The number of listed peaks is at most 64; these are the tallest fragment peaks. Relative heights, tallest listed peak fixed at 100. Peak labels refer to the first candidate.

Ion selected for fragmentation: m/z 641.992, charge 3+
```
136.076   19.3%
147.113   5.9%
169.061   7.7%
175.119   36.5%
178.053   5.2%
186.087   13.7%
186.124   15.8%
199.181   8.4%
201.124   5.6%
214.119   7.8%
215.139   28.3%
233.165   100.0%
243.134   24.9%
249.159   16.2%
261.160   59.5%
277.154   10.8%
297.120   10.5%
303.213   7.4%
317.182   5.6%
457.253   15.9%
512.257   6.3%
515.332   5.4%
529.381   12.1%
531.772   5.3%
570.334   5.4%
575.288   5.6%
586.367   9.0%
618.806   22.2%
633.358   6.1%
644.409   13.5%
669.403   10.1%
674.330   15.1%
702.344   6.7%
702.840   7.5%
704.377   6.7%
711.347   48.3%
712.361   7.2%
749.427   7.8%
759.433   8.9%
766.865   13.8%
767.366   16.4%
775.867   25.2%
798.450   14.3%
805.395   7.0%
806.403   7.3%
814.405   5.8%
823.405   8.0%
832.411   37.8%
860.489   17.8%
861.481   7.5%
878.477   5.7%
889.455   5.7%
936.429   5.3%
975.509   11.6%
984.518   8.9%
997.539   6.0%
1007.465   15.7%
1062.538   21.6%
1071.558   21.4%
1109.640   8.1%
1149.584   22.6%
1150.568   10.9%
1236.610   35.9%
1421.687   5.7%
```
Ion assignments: 175.119 is y1, 186.087 is internal GQ, 215.139 is internal LE-28, 233.165 is a2, 243.134 is internal LE, 261.160 is b2, 303.213 is y2, 529.381 is y4, 531.772 is y9^2, 575.288 is y10^2, 618.806 is y11^2, 644.409 is y5, 702.344 is y13-18^2, 702.840 is y13-17^2, 711.347 is y13^2, 759.433 is y6, 766.865 is y14-18^2, 767.366 is y14-18^2+i, 775.867 is y14^2, 823.405 is y15-18^2, 832.411 is y15^2, 860.489 is y7, 975.509 is y8, 1062.538 is y9, 1149.584 is y10, 1236.610 is y11, 1421.687 is y13
Putative peptide: FLLEGQSSSDTDDLLKR (99%)
Formula: C82H134N22O31
Monoisotopic mass: 1922.9585 Da
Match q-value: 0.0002
From protein: Uncharacterized protein (FRAAL0068, Q0RUI9)
Organism: Frankia alni
Observed mass: 1922.954 Da
Order not shown by the fragments: F1-L2, G5-Q6

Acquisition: Sample origin: Frankia alni. Proteogenomic comparison of the nitrogen-fixing actinobacterium Frankia alni in symbiosis (Alnus glutinosa root nodules, 21 days after inoculation) with nitrogen-replete pure cultures grown on propionate and ammonium. Proteins were quantified by spectral counting to find those more or less abundant in nodules. Sample conditions: strain: ACN14a. The protease here was trypsin. Acquired on Q Exactive HF.